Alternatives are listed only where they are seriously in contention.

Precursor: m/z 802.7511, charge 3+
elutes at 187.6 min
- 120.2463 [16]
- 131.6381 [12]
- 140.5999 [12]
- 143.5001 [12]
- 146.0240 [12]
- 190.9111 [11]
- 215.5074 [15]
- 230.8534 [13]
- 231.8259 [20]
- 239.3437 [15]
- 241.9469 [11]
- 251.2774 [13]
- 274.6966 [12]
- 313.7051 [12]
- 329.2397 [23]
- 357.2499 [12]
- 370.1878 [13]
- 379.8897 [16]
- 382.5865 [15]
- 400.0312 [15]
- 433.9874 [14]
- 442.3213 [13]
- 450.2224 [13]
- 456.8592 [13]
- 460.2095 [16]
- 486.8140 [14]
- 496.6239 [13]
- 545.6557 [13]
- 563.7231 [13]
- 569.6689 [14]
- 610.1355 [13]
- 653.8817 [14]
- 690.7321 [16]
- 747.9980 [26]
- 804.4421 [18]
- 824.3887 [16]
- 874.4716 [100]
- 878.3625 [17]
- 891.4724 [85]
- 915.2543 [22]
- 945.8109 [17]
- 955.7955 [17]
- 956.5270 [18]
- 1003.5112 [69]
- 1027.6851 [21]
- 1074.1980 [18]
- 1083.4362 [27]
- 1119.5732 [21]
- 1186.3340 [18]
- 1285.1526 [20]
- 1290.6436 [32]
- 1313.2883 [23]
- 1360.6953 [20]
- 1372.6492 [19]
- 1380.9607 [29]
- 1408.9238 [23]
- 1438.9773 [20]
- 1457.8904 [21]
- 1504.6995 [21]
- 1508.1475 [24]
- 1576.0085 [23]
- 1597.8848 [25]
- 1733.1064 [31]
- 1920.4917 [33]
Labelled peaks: y7 at 804.4421; y8 +S at 891.4724; y10 +DL at 1119.5732; y12 +GN at 1290.6436; y15 2+ +DEL at 824.3887; b1 +[TMT6plex]-V at 329.2397; b2 +I at 442.3213; b6 at 874.4716; b7 +E at 1003.5112
Putative peptide: [TMT6plex]-VIESTDELGNDLSGVMTLQR
Match confidence: fairly confident
Elemental formula: C98[13C]4H173N26[15N]O37S
Precursor error: +0.2 ppm
Intensity explained: 28%
Bond coverage: 9 of 19
From protein: Spectrin beta chain (MGAL_10B079156, A0A8B6DFL6)
Protein's organism: Mytilus galloprovincialis

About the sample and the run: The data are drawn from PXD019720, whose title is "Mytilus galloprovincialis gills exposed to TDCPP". Sample origin: Mytilus galloprovincialis. Recorded for this sample: run type: fraction series; material: gills; mixed conditions: control, solvent control (acetone) and TDCPP 10 µg/L at 7 and 28 days; extract: high pH reversed-phase peptide fraction; fraction: fraction 3. Enzyme used for proteolysis: trypsin. Acquired on LTQ Orbitrap Elite.